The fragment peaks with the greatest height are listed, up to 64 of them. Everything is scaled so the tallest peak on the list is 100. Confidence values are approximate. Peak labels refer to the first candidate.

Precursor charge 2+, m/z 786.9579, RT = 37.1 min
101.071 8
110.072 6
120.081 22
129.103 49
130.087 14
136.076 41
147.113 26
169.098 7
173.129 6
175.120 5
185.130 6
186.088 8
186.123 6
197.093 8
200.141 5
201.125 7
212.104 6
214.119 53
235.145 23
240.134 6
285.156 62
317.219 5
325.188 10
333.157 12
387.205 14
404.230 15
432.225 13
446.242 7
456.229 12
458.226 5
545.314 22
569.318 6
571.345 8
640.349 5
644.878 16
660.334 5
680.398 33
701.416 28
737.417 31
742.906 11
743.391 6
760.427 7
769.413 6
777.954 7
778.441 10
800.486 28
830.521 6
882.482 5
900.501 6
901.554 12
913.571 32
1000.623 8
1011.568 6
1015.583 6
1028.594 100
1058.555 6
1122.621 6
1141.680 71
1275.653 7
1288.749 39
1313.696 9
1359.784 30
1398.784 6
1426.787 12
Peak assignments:
  1028.594 b9
  1141.680 y10
  285.156 b3
  214.119 b2
  129.103 y1-H2O
  1288.749 y11
  680.398 y12(2+)
  913.571 y8
  737.417 y13(2+)
  1359.784 y12
  701.416 y6
  800.486 y7
  147.113 y1
  545.314 b5
  120.081 Imm-F
  644.878 y11(2+)
  404.230 a4
  130.087 y1-NH3
  432.225 b4
  333.157 internal NAF
  1426.787 b13
  778.441 precursor-NH3(2+)
  1313.696 b12
  186.088 internal NA
  197.093 b2-NH3
  571.345 y10(2+)
  446.242 internal NAFL
  777.954 precursor-H2O(2+)
  186.123 a2
  1011.568 b9-NH3
  660.334 b6
  317.219 y3
Putative peptide: VNAFLDLVRPMGIK
Reliability: high
Elemental formula: C72H121N19O18S | Precursor error: +9.8 ppm | Intensity explained: 74% | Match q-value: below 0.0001 | Protein: Acetolactate synthase small subunit (ilvN, Q6LZH7) | Location: 134-147 | Order taken from the database: P10-M11

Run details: Species listed for the study: Nitratidesulfovibrio vulgaris str. Hildenborough and Methanococcus maripaludis S2. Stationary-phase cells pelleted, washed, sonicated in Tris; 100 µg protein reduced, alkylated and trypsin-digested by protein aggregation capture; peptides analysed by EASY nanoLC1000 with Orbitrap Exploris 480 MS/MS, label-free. Experimental condition: treatment: monoculture; material: whole cells; medium: CCMA medium, anaerobic, 37 °C; time: stationary phase. Digested with trypsin. Fragmentation: HCD; instrument: Orbitrap Exploris 480.